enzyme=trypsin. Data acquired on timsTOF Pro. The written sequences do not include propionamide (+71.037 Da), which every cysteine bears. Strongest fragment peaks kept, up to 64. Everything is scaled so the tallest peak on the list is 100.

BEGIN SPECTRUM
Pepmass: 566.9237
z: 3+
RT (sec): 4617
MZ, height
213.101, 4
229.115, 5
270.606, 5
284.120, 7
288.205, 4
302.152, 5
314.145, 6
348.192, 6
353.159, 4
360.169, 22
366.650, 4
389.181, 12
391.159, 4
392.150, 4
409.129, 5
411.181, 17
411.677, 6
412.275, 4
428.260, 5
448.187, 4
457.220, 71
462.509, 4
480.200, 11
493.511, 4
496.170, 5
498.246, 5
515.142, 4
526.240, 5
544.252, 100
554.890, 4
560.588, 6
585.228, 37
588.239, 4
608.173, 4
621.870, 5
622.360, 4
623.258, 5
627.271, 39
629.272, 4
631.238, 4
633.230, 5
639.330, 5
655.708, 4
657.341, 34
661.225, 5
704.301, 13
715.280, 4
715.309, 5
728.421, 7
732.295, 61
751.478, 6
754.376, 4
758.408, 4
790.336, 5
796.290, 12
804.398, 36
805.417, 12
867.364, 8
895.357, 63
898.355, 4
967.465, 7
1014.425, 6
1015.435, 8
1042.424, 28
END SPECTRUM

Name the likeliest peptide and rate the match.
{"VHCCFYFISPFGH": "99%"}

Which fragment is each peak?
- 544.252: y5
- 457.220: y4
- 895.357: b6
- 732.295: b5
- 585.228: b4
- 804.398: y7
- 657.341: y6
- 1042.424: b7
- 360.169: y3
- 411.181: b3
- 704.301: a5
- 389.181: internal SPFG
- 867.364: a6
- 967.465: y8
- 348.192: internal FIS
- 496.170: internal CCF
- 229.115: y4++
- 633.230: internal HCCF
- 639.330: y6-H2O
- 526.240: y5-H2O
- 302.152: internal PFG
- 448.187: b6++
- 213.101: y2
- 366.650: b5++

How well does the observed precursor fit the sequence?
The error is +0.6 ppm relative to the theoretical m/z of 566.9234.

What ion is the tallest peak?
m/z 544.252 is identified as y5, representing the last 5 residues (SPFGH), charge 1+.

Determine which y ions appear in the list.
y2, y3, y4, y5, y6, y7 and y8.